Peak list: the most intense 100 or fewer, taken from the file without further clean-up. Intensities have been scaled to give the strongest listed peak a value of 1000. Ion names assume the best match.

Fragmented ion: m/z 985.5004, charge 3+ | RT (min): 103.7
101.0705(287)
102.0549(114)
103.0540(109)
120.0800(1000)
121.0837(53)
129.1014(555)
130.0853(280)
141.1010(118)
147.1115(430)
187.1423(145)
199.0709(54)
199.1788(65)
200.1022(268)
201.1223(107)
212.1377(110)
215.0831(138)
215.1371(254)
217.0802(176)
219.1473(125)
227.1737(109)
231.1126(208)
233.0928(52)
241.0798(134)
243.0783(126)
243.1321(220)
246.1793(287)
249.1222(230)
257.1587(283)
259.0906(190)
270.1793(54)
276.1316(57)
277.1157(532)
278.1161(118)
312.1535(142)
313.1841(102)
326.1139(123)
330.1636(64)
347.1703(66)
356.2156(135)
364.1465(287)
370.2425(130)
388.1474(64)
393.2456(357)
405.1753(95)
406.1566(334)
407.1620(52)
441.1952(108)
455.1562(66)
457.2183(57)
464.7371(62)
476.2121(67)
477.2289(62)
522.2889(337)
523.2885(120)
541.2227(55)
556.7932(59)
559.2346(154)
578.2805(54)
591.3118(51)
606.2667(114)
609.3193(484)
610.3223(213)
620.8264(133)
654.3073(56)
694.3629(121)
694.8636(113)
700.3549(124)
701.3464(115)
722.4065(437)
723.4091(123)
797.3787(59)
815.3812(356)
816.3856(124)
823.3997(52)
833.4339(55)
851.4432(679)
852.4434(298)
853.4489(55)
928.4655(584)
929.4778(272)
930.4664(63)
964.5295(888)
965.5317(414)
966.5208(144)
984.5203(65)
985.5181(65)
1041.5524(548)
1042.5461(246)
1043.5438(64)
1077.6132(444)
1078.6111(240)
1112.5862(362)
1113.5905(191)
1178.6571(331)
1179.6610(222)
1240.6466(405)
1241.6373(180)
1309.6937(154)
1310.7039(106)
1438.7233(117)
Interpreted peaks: [(101.0705, "a1"), (102.0549, "imm(E)"), (120.0800, "b2-H2O++"), (129.1014, "y1-H2O"), (130.0853, "y1-NH3"), (147.1115, "y1"), (187.1423, "internal-TL-CO"), (199.0709, "internal-SE-H2O"), (199.1788, "internal-LL-CO"), (200.1022, "internal-AQ"), (201.1223, "internal-LS"), (215.0831, "internal-MT-H2O"), (215.1371, "internal-TL"), (217.0802, "internal-SE"), (227.1737, "internal-LL"), (233.0928, "internal-MT"), (241.0798, "internal-EE-H2O"), (243.1321, "internal-IE"), (246.1793, "y2"), (249.1222, "internal-FE-CO"), (257.1587, "b2"), (259.0906, "internal-EE"), (276.1316, "internal-QF"), (277.1157, "internal-FE"), (278.1161, "internal-FE isotope"), (312.1535, "internal-ELS-H2O"), (313.1841, "internal-LAQ"), (330.1636, "internal-ELS"), (347.1703, "internal-AQF"), (356.2156, "internal-LIE"), (364.1465, "internal-SEF"), (370.2425, "b3"), (388.1474, "internal-FEE-H2O"), (393.2456, "y3"), (405.1753, "internal-QFE"), (406.1566, "internal-FEE"), (407.1620, "internal-FEE isotope"), (464.7371, "b8++"), (476.2121, "internal-AQFE"), (477.2289, "internal-LSEF"), (522.2889, "y4"), (523.2885, "y4 isotope"), (556.7932, "b10++"), (591.3118, "y5-H2O"), (609.3193, "y5"), (610.3223, "y5 isotope"), (620.8264, "b11++"), (694.3629, "b12++"), (694.8636, "b12++ isotope"), (700.3549, "b6"), (722.4065, "y6"), (723.4091, "y6 isotope"), (797.3787, "b7-H2O"), (815.3812, "b7"), (816.3856, "b7 isotope"), (823.3997, "b14++"), (833.4339, "y7-H2O"), (851.4432, "y7"), (852.4434, "y7 isotope"), (853.4489, "y7 2nd isotope"), (928.4655, "b8"), (964.5295, "y8"), (965.5317, "y8 isotope"), (1041.5524, "b9"), (1077.6132, "y9"), (1078.6111, "y9 isotope"), (1112.5862, "b10"), (1113.5905, "b10 isotope"), (1178.6571, "y10"), (1179.6610, "y10 isotope"), (1240.6466, "b11"), (1309.6937, "y11"), (1310.7039, "y11 isotope"), (1438.7233, "y12")]
Candidates, best first:
#1 [+57.0215]-AKLSQDDLLAQFEEMTLIELSEFVK	45%
#2 AK[+57.0215]LSQDDLLAQFEEMTLIELSEFVK	25%
Observed mass: 2953.479 Da

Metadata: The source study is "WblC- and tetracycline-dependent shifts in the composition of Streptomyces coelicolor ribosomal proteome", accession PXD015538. The biological source of the sample is Streptomyces coelicolor A3(2). Sample conditions: strain: A3(2); material: 70S ribosome fraction; genotype: wild type; treatment: untreated. The protease used was trypsin. The instrument in this experiment was Q Exactive; ions were fragmented by HCD.